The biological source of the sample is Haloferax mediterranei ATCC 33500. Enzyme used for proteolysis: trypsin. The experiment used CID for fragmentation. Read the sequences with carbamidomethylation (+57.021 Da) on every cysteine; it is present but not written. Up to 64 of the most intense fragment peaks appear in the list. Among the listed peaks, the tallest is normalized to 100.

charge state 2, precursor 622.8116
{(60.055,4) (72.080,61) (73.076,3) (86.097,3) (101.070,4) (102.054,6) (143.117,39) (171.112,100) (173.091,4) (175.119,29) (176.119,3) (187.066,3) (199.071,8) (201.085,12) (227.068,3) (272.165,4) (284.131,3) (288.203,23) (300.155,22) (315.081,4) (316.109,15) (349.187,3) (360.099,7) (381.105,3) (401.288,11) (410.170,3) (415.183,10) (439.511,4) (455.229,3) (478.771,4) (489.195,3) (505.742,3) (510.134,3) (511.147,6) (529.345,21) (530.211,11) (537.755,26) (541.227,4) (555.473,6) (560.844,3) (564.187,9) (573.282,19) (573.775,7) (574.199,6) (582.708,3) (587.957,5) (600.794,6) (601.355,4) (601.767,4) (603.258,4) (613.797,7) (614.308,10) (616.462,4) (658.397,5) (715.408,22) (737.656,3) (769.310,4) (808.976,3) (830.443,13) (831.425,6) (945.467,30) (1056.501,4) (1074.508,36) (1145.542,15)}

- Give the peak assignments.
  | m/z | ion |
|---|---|
| 175.119 | y1 |
| 288.203 | y2 |
| 401.288 | y3 |
| 529.345 | y4 |
| 658.397 | y5 |
| 715.408 | y6 |
| 830.443 | y7 |
| 945.467 | y8 |
| 1074.508 | y9 |
| 537.755 | y9++ |
| 1145.542 | y10 |
| 573.282 | y10++ |
| 171.112 | b2 |
| 300.155 | b3 |
| 415.183 | b4 |
| 530.211 | b5 |
| 1056.501 | y9-H2O |
| 143.117 | a2 |
| 272.165 | a3 |
| 613.797 | precursor-H2O++ |
| 614.308 | precursor-NH3++ |
| 173.091 | AE-CO internal |
| 201.085 | AE internal |
| 72.080 | imm(V) |
| 86.097 | imm(L/I) |
| 101.070 | imm(Q) |
| 102.054 | imm(E) |

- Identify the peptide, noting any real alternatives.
  VAEDDGEQILR 99%

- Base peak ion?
  The signal at m/z 171.112 corresponds to b2, namely the first 2 residues (VA), charge 1+.

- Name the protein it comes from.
  ABC transporter ATP-binding protein (abc31A, I3R2T9), residues 13 to 23.

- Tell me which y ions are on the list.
  y1, y2, y3, y4, y5, y6, y7, y8, y9 and y10.